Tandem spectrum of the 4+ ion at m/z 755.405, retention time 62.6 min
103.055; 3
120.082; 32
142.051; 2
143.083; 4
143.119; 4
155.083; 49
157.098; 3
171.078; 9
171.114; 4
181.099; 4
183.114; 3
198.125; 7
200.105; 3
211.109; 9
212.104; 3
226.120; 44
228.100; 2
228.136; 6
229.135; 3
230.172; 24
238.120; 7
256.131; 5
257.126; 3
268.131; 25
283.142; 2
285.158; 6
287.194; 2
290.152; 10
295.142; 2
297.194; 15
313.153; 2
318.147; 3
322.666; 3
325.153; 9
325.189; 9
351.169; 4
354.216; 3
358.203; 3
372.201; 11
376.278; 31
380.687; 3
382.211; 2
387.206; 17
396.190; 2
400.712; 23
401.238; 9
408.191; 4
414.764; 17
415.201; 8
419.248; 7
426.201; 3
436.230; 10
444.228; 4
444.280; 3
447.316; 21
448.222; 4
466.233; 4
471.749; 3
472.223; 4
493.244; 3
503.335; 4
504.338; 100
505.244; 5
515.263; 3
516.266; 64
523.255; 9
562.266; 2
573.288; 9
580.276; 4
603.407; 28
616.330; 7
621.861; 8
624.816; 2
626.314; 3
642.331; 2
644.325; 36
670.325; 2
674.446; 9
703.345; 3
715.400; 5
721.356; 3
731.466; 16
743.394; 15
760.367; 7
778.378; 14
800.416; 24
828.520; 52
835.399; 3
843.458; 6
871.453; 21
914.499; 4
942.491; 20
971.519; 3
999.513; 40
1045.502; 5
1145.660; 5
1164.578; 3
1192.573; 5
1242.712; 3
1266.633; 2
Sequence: (+229.16)-GNDGAVGAAGPP(+15.99)GPTGPTGPP(+15.99)GFPGAVGAK(+229.16) - 0.65
Peak identities: 120.082 imm(F) | 143.083 internal AA | 143.119 internal AV-CO | 155.083 internal GP | 157.098 internal VG | 171.078 internal P(+15.99)G | 171.114 internal AV | 183.114 internal PP(+15.99)-CO | 200.105 internal GAA | 211.109 internal PP(+15.99) | 226.120 internal AGP | 228.136 internal GAV | 230.172 intact tag | 238.120 internal GPT-H2O | 256.131 internal GPT | 257.126 internal GAAG | 268.131 internal GPP(+15.99) | 285.158 internal GAVG | 287.194 b1 | 313.153 internal GPTG | 318.147 internal P(+15.99)GF | 325.153 internal GPP(+15.99)G | 325.189 internal PGAV | 376.278 y1 | 382.211 internal PGAVG | 401.238 b2 | 414.764 y7++ | 415.201 internal PP(+15.99)GF | 426.201 internal P(+15.99)GPTG | 447.316 y2 | 466.233 internal PP(+15.99)GPT | 472.223 internal P(+15.99)GFPG | 504.338 y3 | 516.266 b3 | 523.255 internal PP(+15.99)GPTG | 573.288 b4 | 603.407 y4 | 616.330 a5 | 621.861 y11++ | 626.314 b5-H2O | 644.325 b5 | 674.446 y5 | 715.400 a6 | 731.466 y6 | 743.394 b6 | 800.416 b7 | 828.520 y7 | 843.458 a8 | 871.453 b8 | 914.499 a9 | 942.491 b9 | 971.519 a10 | 999.513 b10 | 1145.660 y10 | 1242.712 y11 | 1266.633 b13

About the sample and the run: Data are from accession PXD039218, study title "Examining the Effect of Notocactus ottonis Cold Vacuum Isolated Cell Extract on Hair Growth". Experimental condition: organism: Mus musculus; material: skin; treatment: vehicle (propylene glycol, ethanol, water); time: 1 week; fraction: 4. Proteins were proteolysed with trypsin. Spectra were recorded on Q Exactive using HCD fragmentation.